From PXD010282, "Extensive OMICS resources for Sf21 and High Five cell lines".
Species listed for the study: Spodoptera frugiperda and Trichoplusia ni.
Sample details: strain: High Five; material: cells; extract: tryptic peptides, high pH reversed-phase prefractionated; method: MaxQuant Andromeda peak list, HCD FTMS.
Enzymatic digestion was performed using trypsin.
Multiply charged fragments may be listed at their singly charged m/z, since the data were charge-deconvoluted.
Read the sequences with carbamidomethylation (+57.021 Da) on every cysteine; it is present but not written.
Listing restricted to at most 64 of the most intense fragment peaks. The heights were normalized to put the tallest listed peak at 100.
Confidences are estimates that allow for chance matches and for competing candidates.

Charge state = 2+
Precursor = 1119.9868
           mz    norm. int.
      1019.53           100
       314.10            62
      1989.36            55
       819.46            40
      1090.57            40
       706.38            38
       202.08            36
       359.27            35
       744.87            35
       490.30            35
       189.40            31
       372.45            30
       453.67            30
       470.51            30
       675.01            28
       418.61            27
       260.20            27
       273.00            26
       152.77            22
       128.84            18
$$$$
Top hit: SNENTGNDDSDAAELSEMVLK
Certainty: very likely
Elemental formula: C88H143N25O41S
Monoisotopic mass: 2237.9594 Da
Precursor mass error: -0.2 ppm
Explained intensity: 55%
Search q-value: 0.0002
Protein match: H/ACA ribonucleoprotein complex non-core subunit NAF1 (LOC113492252, A0A7E5VB31)
Location: 34-54
Neutral mass: 2237.959 Da
Assigned peaks:
  1019.53 y9
  314.10 b3-NH3
  819.46 y7
  1090.57 y10
  706.38 y6
  202.08 b2
  359.27 y3
  490.30 y4
  260.20 y2